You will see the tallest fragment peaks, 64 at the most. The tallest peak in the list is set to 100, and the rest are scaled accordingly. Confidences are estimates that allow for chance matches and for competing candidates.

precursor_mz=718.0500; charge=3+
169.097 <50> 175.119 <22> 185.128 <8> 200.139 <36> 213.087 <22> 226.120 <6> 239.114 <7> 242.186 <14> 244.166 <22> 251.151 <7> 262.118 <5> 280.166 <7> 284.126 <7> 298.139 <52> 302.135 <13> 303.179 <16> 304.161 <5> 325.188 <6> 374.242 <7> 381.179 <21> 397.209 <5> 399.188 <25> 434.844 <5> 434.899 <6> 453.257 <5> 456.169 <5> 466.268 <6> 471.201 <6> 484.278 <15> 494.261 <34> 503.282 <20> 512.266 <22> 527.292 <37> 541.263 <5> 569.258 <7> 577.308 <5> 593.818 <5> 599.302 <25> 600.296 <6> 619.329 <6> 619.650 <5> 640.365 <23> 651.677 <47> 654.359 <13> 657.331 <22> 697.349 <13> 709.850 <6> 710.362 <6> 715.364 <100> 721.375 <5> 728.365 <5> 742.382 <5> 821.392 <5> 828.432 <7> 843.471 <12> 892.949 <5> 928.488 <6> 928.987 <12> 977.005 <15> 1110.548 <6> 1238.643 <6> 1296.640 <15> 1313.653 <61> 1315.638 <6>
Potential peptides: {"AKPAETLKPMGNAKPDENLK": "99%"}
Monoisotopic mass: 2151.1358 Da; Mass error: -3.5 ppm; Explained intensity: 56%; Bonds covered: 11 of 19; From protein: Myosin light chain kinase, smooth muscle (MYLK, Q15746); Protein positions: 1041-1060
Peak identities: 715.364 is y6 | 1313.653 is y12 | 298.139 is int(PAE) | 651.677 is y18^3+ | 200.139 is b2 | 399.188 is int(PAET) | 640.365 is int(PAETLK) | 657.331 is y12^2+ | 503.282 is y4 | 977.005 is y18^2+ | 1296.640 is y12-17 | 242.186 is y2-18 | 697.349 is y6-18 | 302.135 is int(AET) | 928.987 is y17^2+ M+1 | 843.471 is y7 | 374.242 is y3 | 280.166 is b3-17 | 284.126 is int(AET-18) | 569.258 is int(PDENL) | 828.432 is y15^2+ | 600.296 is y5-18 | 1238.643 is b12 | 471.201 is int(PMGNA) | 928.488 is y17^2+ | 721.375 is y13^2+ | 456.169 is int(PDEN) | 892.949 is y16^2+

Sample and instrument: The analysed material came from Homo sapiens. Sample conditions: material: eutopic endometrial stromal cells; clinical group: control (no endometriosis); method: SILAC spike-in standard, Q Exactive LC-MS/MS. Fragmentation was carried out by HCD.